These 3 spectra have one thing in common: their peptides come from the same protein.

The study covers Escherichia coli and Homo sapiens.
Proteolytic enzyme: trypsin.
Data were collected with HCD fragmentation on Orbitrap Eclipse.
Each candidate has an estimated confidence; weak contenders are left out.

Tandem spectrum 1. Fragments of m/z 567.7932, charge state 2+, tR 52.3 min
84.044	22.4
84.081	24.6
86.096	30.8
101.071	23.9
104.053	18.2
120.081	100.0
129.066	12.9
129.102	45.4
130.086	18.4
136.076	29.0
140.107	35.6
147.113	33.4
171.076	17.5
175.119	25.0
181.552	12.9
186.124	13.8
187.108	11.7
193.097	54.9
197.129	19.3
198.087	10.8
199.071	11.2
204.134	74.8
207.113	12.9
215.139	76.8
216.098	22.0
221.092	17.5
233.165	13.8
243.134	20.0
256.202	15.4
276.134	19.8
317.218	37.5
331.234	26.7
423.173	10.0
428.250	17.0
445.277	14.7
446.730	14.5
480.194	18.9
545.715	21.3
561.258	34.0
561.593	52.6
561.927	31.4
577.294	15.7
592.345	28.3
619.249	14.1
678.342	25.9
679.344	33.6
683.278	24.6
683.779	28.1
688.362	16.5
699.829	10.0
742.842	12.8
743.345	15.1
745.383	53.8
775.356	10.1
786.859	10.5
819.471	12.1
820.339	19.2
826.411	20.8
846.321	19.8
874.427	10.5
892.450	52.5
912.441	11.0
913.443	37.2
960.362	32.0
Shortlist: {"EIFGGNADK[Propionyl]K": "90%"}
Annotation:
| m/z | ion |
|---|---|
| 120.081 | F immonium |
| 215.139 | a2 |
| 745.383 | y7 |
| 892.450 | y8 |
| 129.102 | y1-H2O |
| 147.113 | y1 |
| 86.096 | L/I immonium |
| 331.234 | y2 |
| 84.081 | K-NH3 immonium |
| 84.044 | E-H2O immonium |
| 243.134 | b2 |
| 130.086 | y1-NH3 |
| 428.250 | y3-H2O |
| 688.362 | y6 |
| 446.730 | y8^2 |

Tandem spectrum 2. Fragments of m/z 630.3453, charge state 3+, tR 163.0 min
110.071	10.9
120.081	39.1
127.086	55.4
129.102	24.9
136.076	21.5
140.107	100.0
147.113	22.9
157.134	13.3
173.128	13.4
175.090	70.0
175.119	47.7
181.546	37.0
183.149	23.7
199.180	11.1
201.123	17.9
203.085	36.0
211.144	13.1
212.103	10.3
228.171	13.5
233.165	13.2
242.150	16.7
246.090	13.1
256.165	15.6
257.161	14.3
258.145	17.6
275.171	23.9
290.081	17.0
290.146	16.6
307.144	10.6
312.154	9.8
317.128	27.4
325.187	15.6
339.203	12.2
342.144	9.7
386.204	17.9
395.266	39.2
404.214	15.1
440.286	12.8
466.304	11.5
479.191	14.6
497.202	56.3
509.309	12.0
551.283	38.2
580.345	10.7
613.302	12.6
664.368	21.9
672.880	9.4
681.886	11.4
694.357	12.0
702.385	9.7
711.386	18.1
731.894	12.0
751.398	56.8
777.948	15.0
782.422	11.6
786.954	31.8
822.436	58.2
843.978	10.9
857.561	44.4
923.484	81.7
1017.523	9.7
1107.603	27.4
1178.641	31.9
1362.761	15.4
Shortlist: {"AMNPLK[Propionyl]AK[Propionyl]TASLFEQK": "90%"}
Annotation:
| m/z | ion |
|---|---|
| 923.484 | y8 |
| 175.090 | a2 |
| 822.436 | y7 |
| 751.398 | y6 |
| 395.266 | int PLK[Propionyl] |
| 120.081 | F immonium |
| 551.283 | y4 |
| 203.085 | b2 |
| 1178.641 | y10 |
| 786.954 | y13^2 |
| 317.128 | b3 |
| 1107.603 | y9 |
| 129.102 | y1-H2O |
| 275.171 | y2 |
| 183.149 | int PL-CO |
| 147.113 | y1 |
| 664.368 | y5 |
| 711.386 | b6 |
| 386.204 | y3-H2O |
| 201.123 | int SL |
| 258.145 | y2-NH3 |
| 256.165 | int K[Propionyl]A |
| 325.187 | int NPL |
| 1362.761 | y11 |
| 404.214 | y3 |
| 777.948 | y13-H2O^2 |
| 257.161 | y2-H2O |
| 228.171 | int K[Propionyl]A-CO |
| 173.128 | int SL-CO |
| 211.144 | int PL |
| 246.090 | int MN |
| 440.286 | int K[Propionyl]AK[Propionyl] |
| 694.357 | b6-NH3 |
| 509.309 | int NPLK[Propionyl] |
| 782.422 | b7 |
| 466.304 | int PLK[Propionyl]A |
| 681.886 | y11^2 |
| 843.978 | y14^2 |
| 212.103 | int NP |
| 672.880 | y11-H2O^2 |

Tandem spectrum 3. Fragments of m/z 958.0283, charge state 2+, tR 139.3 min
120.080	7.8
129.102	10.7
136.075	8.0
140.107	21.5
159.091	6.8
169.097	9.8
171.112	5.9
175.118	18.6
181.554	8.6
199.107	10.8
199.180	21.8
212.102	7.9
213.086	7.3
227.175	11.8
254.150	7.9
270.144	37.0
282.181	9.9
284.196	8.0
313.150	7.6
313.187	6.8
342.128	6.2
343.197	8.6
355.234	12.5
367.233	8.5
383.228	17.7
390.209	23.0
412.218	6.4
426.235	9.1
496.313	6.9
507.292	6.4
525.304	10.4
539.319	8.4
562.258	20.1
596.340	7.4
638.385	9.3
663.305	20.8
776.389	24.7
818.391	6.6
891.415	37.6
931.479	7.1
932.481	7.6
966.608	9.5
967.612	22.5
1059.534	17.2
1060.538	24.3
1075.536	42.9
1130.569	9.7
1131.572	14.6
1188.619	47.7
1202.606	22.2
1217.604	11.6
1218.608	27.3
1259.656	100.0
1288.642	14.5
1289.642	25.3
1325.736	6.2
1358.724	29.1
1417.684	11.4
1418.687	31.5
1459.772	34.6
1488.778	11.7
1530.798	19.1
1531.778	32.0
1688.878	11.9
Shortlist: {"LIGTATVALK[Propionyl]DLTGDQSR": "90%"}
Annotation:
| m/z | ion |
|---|---|
| 1259.656 | y11 |
| 1188.619 | y10 |
| 1075.536 | y9 |
| 891.415 | y8 |
| 1459.772 | y13 |
| 1358.724 | y12 |
| 776.389 | y7 |
| 390.209 | y3 |
| 199.180 | a2 |
| 663.305 | y6 |
| 562.258 | y5 |
| 1530.798 | y14 |
| 175.118 | y1 |
| 1688.878 | y16 |
| 227.175 | b2 |
| 638.385 | b7-H2O |
| 343.197 | int IGTA |
| 367.233 | b4-H2O |
| 539.319 | b6-H2O |
| 284.196 | b3 |
| 171.112 | int IG |

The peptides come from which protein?
Myoferlin (MYOF, Q9NZM1, Homo sapiens).